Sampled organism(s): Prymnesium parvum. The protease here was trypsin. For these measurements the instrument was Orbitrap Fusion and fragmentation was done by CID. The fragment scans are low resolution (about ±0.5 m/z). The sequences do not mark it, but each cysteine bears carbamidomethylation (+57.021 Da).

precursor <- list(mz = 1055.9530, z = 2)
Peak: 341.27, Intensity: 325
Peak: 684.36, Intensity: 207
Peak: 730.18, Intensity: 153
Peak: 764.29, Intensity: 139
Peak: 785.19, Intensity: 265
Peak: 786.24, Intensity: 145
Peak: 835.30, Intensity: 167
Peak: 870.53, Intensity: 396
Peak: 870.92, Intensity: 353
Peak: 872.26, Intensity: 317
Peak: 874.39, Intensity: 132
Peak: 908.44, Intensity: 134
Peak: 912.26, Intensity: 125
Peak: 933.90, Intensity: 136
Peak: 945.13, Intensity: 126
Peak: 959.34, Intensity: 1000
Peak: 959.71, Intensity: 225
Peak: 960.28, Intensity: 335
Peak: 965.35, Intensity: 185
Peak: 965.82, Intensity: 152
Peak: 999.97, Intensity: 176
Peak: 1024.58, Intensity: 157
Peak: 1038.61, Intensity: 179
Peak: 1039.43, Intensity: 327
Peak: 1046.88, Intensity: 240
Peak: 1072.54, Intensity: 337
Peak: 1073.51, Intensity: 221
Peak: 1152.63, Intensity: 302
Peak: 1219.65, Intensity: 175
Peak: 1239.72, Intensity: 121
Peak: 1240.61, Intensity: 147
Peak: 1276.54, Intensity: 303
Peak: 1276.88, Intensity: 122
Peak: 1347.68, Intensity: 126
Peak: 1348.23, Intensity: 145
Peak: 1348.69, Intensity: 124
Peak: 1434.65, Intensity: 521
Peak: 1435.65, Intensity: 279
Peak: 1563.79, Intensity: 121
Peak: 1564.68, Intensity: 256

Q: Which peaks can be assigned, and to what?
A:
- y6, 684.36
- y7, 785.19
- y8, 872.26
- y9, 959.34
- y10, 1072.54
- y11, 1219.65
- y12, 1276.54
- y13, 1347.68
- y14, 1434.65
- y15, 1563.79
- y18(2+), 933.90
- b7, 764.29
- b8, 835.30
- b10, 1039.43
- b11, 1152.63
- b12, 1239.72
- b19(2+), 965.35
- b9-18, 874.39
- p-18(2+), 1046.88
- y7 iso1, 786.24
- y10 iso1, 1073.51
- y14 iso1, 1435.65

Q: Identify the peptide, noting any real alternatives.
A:
- LMSSEESAGFISSTGSDKDY, probability 0.99

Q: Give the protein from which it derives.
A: Molybdate-anion transporter (AB1Y20_003807, A0AB34J7B6), residues 450 to 469.

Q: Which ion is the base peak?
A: Assignment for m/z 959.34: y9, i.e. the last 9 residues (SSTGSDKDY), charge 1+.

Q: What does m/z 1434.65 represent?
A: Ion y14 is the peak at m/z 1434.65: the last 14 residues (SAGFISSTGSDKDY), charge 1+.

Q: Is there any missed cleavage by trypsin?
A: missed=1; after K18.